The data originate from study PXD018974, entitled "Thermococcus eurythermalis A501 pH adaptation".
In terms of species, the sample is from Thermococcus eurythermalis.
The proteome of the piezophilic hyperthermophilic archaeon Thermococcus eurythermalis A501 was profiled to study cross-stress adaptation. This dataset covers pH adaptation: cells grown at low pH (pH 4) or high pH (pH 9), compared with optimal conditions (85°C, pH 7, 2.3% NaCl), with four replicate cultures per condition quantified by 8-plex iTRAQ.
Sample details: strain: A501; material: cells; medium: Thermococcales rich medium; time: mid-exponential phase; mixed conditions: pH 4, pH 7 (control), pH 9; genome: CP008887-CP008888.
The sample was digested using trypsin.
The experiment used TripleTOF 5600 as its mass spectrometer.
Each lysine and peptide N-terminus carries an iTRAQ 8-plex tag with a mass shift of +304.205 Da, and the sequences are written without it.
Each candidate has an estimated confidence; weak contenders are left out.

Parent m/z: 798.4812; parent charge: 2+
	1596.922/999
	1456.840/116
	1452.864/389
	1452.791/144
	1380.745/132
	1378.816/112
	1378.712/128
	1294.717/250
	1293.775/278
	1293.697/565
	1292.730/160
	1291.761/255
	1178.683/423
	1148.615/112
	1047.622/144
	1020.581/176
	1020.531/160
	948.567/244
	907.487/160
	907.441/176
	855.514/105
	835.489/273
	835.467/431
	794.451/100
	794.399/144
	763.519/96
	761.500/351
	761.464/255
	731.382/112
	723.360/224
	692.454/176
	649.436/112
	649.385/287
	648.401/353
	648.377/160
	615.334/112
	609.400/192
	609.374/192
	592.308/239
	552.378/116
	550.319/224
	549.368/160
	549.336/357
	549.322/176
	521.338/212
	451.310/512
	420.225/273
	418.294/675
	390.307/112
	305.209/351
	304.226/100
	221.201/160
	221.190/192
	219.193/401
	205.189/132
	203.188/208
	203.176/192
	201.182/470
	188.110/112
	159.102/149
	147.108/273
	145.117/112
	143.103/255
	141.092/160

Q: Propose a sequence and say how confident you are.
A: LMVLPEGTK
Confidence in the match: high
Lower-ranked matches: none found

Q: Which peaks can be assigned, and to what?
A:
| m/z | ion |
|---|---|
| 305.209 | intact tag |
| 390.307 | a1 |
| 418.294 | b1 |
| 451.310 | y1 |
| 521.338 | a2 |
| 549.336 | b2 |
| 552.378 | y2 |
| 609.400 | y3 |
| 648.401 | b3 |
| 761.500 | b4 |
| 835.489 | y5 |
| 948.567 | y6 |
| 1047.622 | y7 |
| 1178.683 | y8 |

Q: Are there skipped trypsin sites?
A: Zero.

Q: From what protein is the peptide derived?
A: Phosphoesterase (TEU_01910, A0A097QRT2), residues 277 to 285.